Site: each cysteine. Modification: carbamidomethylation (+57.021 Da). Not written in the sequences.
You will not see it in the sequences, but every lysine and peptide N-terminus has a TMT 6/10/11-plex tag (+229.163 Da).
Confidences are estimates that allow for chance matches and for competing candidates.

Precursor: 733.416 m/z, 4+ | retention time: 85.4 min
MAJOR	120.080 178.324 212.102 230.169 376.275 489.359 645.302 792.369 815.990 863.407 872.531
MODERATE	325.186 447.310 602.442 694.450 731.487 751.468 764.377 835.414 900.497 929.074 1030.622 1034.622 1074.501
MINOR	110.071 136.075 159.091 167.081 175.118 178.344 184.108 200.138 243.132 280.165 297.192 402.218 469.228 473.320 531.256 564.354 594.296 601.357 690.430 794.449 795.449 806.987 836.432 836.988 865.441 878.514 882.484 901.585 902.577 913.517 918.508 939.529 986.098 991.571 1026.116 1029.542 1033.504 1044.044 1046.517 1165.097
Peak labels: 376.275 -> y_1; 489.359 -> y_2; 602.442 -> y_3; 731.487 -> y_4; 901.585 -> y_6; 1030.622 -> y_7; 694.450 -> y_8 2+; 751.468 -> y_9 2+; 815.990 -> y_10 2+; 872.531 -> y_11 2+; 929.074 -> y_12 2+; 986.098 -> y_13 2+; 1034.622 -> y_14 2+; 402.218 -> b_2; 531.256 -> b_3; 645.302 -> b_5; 792.369 -> b_6; 863.407 -> b_7; 1074.501 -> b_9; 1044.044 -> b_16 2+; 1165.097 -> b_18 2+; 806.987 -> y_10-H2O 2+; 1026.116 -> y_14-NH3 2+; 764.377 -> a_6; 835.414 -> a_7; 184.108 -> internal PN-CO; 212.102 -> internal PN; 243.132 -> internal LE; 325.186 -> internal PNI; 120.080 -> imm(F); 230.169 -> cleaved tag
Matches:
1. GDEGGFAPNILENKEGLELLK [secure]
Theoretical neutral mass: 2929.6369 Da | Bond coverage: 18 of 20 | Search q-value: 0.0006 | Organism: Homo sapiens | Observed mass: 2929.635 Da | Termini: one end was not made by the enzyme | Stretches of unproven order: G1-D2

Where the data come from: The analysed material came from Homo sapiens. Conditions of this sample: material: cultured cells. Peptides were generated by digestion with trypsin. Spectra from Orbitrap Fusion Lumos, fragmentation method HCD.